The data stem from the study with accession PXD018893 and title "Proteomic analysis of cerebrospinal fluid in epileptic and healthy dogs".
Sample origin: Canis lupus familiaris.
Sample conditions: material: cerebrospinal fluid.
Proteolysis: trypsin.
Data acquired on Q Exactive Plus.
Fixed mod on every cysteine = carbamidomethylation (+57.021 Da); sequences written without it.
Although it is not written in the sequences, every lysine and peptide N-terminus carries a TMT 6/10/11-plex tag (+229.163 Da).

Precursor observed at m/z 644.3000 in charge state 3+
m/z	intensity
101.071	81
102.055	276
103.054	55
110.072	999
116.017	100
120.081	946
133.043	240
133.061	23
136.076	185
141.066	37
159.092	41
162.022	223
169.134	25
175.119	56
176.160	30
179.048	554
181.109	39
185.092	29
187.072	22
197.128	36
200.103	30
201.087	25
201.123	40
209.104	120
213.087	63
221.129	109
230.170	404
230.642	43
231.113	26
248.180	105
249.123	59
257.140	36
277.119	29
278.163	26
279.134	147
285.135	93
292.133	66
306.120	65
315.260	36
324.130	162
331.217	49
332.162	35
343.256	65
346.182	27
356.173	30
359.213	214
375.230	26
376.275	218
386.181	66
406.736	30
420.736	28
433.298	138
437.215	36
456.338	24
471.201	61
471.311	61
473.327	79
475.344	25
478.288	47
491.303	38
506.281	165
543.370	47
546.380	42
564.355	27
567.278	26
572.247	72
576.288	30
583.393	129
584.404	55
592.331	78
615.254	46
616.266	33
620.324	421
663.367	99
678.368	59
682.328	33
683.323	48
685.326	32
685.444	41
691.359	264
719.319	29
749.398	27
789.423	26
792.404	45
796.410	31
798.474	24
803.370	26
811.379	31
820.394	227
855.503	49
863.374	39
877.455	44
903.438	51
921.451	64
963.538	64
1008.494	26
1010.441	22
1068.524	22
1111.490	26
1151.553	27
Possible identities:
* EFNAETFTFHADIC (50%)
* EFNAETFTFHADLC (50%)
The I/L forms fit the peaks equally well.
Measured neutral mass: 1929.878 Da
Labelled peaks (first sequence): 110.072 is immonium H; 120.081 is immonium F; 179.048 is y1; 620.324 is b3; 230.170 is tag ion; 102.055 is immonium E; 691.359 is b4; 133.043 is immonium C(cam); 820.394 is b5; 359.213 is b1; 506.281 is b2; 324.130 is internal HAD; 209.104 is internal HA; 221.129 is internal TF-CO; 663.367 is a4; 285.135 is internal FH; 592.331 is a3; 292.133 is y2; 386.181 is internal TFH; 921.451 is b6; 471.201 is internal FHAD; 249.123 is internal TF; 903.438 is b6-H2O; 331.217 is a1; 478.288 is a2; 615.254 is y5; 792.404 is a5; 181.109 is internal HA-CO; 863.374 is y7; 257.140 is internal FH-CO; 437.215 is internal HADI; 811.379 is b12-H2O²⁺; 356.173 is internal FHA; 1151.553 is b8-H2O; 231.113 is internal TF-H2O; 1111.490 is y9; 803.370 is b5-NH3; 201.087 is internal AE; 187.072 is internal AD; 1068.524 is b7; 1010.441 is y8